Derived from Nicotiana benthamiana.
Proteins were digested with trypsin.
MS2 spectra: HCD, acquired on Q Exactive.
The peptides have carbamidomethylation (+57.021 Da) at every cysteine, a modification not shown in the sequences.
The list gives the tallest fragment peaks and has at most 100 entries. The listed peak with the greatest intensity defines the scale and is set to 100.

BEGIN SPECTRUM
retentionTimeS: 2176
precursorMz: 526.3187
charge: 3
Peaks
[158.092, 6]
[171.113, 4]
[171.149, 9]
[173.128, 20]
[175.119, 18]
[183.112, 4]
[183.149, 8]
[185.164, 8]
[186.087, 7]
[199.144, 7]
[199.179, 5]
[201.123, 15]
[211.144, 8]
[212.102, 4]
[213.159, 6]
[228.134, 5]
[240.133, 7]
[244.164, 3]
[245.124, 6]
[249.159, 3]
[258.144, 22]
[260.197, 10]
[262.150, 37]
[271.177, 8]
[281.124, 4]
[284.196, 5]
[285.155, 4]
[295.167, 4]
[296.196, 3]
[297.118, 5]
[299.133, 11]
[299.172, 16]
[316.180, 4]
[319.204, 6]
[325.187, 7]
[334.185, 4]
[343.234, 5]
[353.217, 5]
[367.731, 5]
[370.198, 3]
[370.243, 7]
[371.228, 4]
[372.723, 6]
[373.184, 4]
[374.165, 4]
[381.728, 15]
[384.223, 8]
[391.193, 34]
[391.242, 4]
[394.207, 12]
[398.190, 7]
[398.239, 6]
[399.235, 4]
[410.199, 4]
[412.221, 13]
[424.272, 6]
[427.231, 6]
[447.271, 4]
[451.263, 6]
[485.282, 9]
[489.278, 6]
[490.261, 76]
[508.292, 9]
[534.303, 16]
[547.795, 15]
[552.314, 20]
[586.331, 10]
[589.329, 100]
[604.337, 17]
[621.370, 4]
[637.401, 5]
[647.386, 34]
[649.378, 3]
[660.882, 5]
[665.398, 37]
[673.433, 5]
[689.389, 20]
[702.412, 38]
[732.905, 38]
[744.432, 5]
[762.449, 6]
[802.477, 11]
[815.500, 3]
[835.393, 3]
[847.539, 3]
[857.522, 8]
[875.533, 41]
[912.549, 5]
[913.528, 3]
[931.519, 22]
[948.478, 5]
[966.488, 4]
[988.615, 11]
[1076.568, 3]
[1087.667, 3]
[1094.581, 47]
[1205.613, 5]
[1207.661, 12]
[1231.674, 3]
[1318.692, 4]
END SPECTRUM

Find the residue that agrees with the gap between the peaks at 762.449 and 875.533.
That is a gap of 113.084, so it matches leucine or isoleucine (L/I) (residue mass 113.084).

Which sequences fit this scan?
1) SILHTIPLIVVESR [99%]

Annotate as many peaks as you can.
- 175.119: y1
- 262.150: y2
- 391.193: y3
- 490.261: y4
- 589.329: y5
- 295.167: y5++
- 702.412: y6
- 815.500: y7
- 912.549: y8
- 201.123: b2
- 451.263: b4
- 552.314: b5
- 665.398: b6
- 762.449: b7
- 381.728: b7++
- 875.533: b8
- 988.615: b9
- 158.092: y1-NH3
- 245.124: y2-NH3
- 373.184: y3-H2O
- 374.165: y3-NH3
- 183.112: b2-H2O
- 296.196: b3-H2O
- 534.303: b5-H2O
- 647.386: b6-H2O
- 744.432: b7-H2O
- 372.723: b7-H2O++
- 857.522: b8-H2O
- 173.128: a2
- 637.401: a6
- 847.539: a8
- 171.149: internal VV-CO
- 183.149: internal IP-CO
- 185.164: internal IV-CO
- 199.144: internal VV
- 211.144: internal IP
- 213.159: internal IV